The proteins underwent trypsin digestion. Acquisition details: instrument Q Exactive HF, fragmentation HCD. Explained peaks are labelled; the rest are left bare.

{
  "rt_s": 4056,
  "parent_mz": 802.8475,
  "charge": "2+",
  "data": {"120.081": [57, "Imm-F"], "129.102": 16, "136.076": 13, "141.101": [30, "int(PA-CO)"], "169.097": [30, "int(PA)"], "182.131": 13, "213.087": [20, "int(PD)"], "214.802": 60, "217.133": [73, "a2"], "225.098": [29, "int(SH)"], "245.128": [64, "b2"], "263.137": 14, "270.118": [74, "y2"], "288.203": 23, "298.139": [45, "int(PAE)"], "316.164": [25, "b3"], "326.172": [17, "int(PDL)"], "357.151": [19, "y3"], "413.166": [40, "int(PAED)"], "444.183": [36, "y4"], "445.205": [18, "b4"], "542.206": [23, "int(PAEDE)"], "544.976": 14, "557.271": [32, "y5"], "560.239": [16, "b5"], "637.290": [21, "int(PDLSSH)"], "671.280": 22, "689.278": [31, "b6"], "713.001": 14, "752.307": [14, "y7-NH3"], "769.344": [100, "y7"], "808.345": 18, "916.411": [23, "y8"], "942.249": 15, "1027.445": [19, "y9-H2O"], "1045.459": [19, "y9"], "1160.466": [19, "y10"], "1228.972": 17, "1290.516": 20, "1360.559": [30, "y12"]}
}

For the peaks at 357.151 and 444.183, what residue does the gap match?
Measured gap 87.032 versus residue mass 87.032: a match to serine (S).

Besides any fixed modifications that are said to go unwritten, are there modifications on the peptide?
None.

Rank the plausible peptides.
* FPAEDEFPDLSSHN [0.99]

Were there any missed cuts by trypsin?
No site was missed.

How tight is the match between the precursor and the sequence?
That is an error of +0.9 ppm, since the calculated m/z is 802.8468.

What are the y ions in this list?
y2, y3, y4, y5, y7, y8, y9, y10 and y12.

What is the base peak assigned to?
m/z 769.344 is y7: the last 7 residues (PDLSSHN), charge 1+.